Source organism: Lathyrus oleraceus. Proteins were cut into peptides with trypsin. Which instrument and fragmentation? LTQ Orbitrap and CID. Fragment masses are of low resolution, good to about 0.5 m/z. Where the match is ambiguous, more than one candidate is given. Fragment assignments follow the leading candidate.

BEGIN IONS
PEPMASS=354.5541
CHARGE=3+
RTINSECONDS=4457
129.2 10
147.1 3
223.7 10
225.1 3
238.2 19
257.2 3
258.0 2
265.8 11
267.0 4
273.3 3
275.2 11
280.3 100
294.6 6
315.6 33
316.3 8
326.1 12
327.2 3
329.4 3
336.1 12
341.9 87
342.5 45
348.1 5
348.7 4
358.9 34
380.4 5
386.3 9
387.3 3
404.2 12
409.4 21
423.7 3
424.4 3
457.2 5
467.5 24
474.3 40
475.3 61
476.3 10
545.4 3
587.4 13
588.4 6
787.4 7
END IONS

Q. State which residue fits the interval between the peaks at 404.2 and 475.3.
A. They sit 71.1 apart, and that matches alanine (A) (residue mass 71.0).

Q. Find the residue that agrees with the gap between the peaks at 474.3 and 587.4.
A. A difference of 113.1 is observed; it matches leucine or isoleucine (L/I), residue mass 113.1.

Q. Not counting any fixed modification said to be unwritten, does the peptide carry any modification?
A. Negative.

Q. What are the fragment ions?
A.
y1 147.1
y2 275.2
y3 404.2
y4 475.3
b4 474.3
b5 587.4
b7 787.4
y2-H2O 257.2
y3-H2O 386.3
y1-H2O or y2-H2O^2+ 129.2
y4 M+1 476.3

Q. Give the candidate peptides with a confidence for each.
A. LRGFIAEKK (99%)

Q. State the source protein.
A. L-ascorbate peroxidase, cytosolic (APX1, P48534, Pisum sativum), residues 23 to 31.

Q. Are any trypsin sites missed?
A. 2, C-terminal to R2 and K8.